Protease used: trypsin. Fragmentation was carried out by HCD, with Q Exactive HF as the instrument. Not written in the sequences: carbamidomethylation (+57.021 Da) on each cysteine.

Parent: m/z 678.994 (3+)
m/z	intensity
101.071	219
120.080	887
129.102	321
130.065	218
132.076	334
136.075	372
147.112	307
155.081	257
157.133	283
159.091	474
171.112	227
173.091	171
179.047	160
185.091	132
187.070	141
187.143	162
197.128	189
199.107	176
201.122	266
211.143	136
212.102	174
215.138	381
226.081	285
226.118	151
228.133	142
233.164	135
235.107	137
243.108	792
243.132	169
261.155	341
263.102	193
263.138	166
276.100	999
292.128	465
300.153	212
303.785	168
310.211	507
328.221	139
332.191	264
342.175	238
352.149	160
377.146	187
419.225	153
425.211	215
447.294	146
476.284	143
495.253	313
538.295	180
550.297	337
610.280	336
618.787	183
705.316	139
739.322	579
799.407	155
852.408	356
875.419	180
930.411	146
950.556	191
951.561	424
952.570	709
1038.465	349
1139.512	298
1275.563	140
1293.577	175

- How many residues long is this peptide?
  A total of 18 residues.

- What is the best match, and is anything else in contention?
  1) NQVTLWGPTGEIEDYANK: 0.99

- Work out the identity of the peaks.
  147.112: y1
261.155: y2
332.191: y3
495.253: y4
610.280: y5
739.322: y6
852.408: y7
1038.465: y9
1139.512: y10
618.787: y11++
1293.577: y12
243.108: b2
342.175: b3
799.407: b7
129.102: y1-H2O
226.081: b2-NH3
425.211: b4-H2O
538.295: b5-H2O
300.153: internal GEI
101.071: imm Q
136.075: imm Y
159.091: imm W

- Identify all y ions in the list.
  y1, y2, y3, y4, y5, y6, y7, y9, y10, y11 and y12.

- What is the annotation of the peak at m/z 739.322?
  The signal at m/z 739.322 is annotated y6: the last 6 residues (EDYANK), charge 1+.

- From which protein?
  Alpha-N-acetylglucosaminidase (LOC116304740, A0A6P8IWN3, Actinia tenebrosa), residues 666 to 683; number of other genes with the same peptide: 1.

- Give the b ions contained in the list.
  b2, b3 and b7.